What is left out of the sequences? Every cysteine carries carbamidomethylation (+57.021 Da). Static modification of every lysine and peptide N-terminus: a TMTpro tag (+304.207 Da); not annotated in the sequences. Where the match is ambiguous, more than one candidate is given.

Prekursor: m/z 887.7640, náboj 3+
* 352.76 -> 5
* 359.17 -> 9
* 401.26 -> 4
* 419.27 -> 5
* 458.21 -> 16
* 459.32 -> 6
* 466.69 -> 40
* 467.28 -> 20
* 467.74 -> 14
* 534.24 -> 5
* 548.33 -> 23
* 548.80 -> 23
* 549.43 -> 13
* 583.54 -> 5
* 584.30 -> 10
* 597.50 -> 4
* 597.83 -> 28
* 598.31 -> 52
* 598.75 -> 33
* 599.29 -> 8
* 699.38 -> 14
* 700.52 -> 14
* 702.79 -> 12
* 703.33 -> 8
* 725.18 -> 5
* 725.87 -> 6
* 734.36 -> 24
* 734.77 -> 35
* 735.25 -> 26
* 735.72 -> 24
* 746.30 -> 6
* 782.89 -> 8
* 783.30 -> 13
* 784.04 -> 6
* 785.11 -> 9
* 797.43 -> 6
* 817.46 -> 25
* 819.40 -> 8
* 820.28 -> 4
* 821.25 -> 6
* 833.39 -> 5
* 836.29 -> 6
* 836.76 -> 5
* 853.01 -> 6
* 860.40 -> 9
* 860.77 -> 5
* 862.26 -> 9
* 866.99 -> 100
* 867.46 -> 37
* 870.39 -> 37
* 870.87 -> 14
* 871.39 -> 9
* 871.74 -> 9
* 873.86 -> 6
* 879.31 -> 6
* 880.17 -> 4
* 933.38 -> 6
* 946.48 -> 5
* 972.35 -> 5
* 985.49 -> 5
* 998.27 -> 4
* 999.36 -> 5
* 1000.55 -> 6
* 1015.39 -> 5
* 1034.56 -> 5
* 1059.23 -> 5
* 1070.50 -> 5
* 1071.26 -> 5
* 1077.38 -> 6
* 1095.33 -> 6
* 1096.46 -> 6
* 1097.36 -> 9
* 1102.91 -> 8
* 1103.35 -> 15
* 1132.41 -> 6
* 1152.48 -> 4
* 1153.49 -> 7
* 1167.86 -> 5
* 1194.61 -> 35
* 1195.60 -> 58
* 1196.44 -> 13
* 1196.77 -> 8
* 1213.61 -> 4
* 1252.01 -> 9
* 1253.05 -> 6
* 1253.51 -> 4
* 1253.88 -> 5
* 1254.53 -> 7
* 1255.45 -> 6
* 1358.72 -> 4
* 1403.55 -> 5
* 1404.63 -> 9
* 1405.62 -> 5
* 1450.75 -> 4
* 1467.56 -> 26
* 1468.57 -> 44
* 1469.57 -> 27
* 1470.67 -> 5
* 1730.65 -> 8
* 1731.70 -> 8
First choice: RGGEIDYVPGTDVDYM[Oxidation]DVSPR
Est. probability: 99%
Modified residues: oxidation on M16 | Monoisotopic mass: 2660.2713 Da | Precursor error: -0.4 ppm | Intensity explained: 27% | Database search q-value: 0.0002 | Organism: Streptomyces formicae | Neutral mass: 2660.270 Da
Matched peaks: 359.17 is y(3); 458.21 is y(4); 998.27 is y(8); 1097.36 is y(9); 1467.56 is y(13); 734.77 is y(13)++; 352.76 is b(4)++; 817.46 is b(5); 466.69 is b(6)++; 548.33 is b(7)++; 1194.61 is b(8); 783.30 is b(12)++; 1102.91 is b(17)++; 1195.60 is b(19)++; 703.33 is y(6)-NH3; 597.83 is b(8)++ or y(10)-H2O++; 459.32 is y(4) M+1

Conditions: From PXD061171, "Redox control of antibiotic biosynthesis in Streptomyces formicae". Sample source (organism): Streptomyces formicae. Sample conditions: material: whole-cell biomass; medium: SFM agar; time: 5 days growth. Protein cleavage by trypsin. The peptide ions were fragmented by CID; the mass spectrometer was Orbitrap Eclipse. Fragments were measured at unit resolution, so match them within 0.5 m/z.